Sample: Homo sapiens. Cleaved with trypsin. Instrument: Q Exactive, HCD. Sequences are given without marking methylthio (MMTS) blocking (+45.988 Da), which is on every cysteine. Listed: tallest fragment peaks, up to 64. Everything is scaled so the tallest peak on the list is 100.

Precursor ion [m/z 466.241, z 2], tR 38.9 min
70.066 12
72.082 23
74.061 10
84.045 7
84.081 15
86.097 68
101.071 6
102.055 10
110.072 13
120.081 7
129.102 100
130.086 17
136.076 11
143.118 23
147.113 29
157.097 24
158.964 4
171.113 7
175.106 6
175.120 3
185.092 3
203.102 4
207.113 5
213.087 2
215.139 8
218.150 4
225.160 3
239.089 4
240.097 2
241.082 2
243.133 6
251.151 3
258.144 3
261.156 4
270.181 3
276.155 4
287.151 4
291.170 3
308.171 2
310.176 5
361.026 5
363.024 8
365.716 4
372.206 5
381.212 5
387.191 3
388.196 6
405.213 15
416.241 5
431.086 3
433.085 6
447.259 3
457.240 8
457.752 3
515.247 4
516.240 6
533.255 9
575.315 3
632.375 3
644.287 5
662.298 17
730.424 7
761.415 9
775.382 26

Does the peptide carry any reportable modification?
No modifications to list.

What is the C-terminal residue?
Lysine (K).

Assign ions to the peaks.
147.113: y1
276.155: y2
533.255: y4
662.298: y5
775.382: y6
388.196: y6(2+)
157.097: b2
270.181: b3
130.086: y1-17
258.144: y2-18
387.191: y3-18
515.247: y4-18
644.287: y5-18
381.212: b4-18
129.102: a2
215.139: internal LE-28
243.133: internal LE
72.082: imm. V
84.045: imm. E-18
84.081: imm. K-17
86.097: imm. L/I
101.071: imm. Q
102.055: imm. E

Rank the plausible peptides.
GVLEQEEK, high

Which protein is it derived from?
Calmegin (CLGN, O14967), residues 517 to 524.

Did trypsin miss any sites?
There are none.